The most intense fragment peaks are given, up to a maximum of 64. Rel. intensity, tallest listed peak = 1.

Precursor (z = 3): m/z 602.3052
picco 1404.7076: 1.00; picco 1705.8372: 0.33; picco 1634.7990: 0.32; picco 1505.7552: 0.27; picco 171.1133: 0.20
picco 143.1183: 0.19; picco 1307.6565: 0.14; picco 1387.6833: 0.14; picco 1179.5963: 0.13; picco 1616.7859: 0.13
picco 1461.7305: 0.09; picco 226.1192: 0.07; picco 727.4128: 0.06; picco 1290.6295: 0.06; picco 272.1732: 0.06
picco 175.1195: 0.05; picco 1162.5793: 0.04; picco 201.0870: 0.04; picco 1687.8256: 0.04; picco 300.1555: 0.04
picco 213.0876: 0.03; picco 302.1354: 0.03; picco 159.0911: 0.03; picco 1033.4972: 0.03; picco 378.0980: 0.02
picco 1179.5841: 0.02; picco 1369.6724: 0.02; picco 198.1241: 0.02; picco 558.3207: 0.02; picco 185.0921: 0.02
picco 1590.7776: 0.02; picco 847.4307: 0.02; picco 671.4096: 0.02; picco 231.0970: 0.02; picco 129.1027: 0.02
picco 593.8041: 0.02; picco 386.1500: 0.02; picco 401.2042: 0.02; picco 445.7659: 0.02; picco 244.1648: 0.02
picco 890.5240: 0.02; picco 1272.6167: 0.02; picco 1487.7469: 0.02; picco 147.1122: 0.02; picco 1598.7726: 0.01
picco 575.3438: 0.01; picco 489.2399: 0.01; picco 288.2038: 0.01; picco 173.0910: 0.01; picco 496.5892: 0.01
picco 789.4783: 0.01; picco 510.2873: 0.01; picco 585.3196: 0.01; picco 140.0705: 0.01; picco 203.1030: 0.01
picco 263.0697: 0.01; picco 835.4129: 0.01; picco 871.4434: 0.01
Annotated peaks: 175.1195 is y1 +R, 272.1732 is y2 +P, 575.3438 is y4 +FR, 789.4783 is y6 +TI, 890.5240 is y7 +T, 445.7659 is y7++, 510.2873 is y8++ +E, 1179.5963 is y9 +C(cam), 1307.6565 is y10 +Q, 1404.7076 is y11 +P, 1505.7552 is y12 +T, 1634.7990 is y13 +E, 1705.8372 is y14 +A, 171.1133 is b2 +VA, 300.1555 is b3 +E, 401.2042 is b4 +T, 558.3207 is y4-NH3, 1162.5793 is y9-NH3, 1290.6295 is y10-NH3, 1387.6833 is y11-NH3, 1487.7469 is y12-H2O, 1616.7859 is y13-H2O, 1687.8256 is y14-H2O, 143.1183 is a2, 173.0910 is AE-CO internal, 185.0921 is TT-H2O internal, 198.1241 is PQ-CO internal, 201.0870 is AE internal, 203.1030 is TT internal, 213.0876 is ET-H2O internal, 226.1192 is PQ internal, 231.0970 is ET internal, 302.1354 is AET internal, 386.1500 is PQC(cam) internal
Proposed peptide: VAETPQC(cam)ETTIFRPR
Probability: 99%
Could also be: none close
Modified residues: carbamidomethylation on C7
Theoretical neutral mass: 1803.8938 Da
Error: +0.0 ppm
Matched intensity: 87%
Cleavages seen: 12 of 14
From protein: GDP-mannose 4,6-dehydratase (gmd, A0ABY3YSY1)
Location: 141-155
Neutral mass: 1803.894 Da
Order not fixed by the main ion series: T10-I11, F12-R13

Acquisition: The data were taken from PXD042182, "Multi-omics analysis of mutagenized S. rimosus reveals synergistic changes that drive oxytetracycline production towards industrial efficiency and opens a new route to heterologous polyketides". The material is from Streptomyces rimosus subsp. rimosus. Digestion was done with trypsin. Spectra from Q Exactive HF. The software merged each recognised isotope cluster into one peak at charge 1.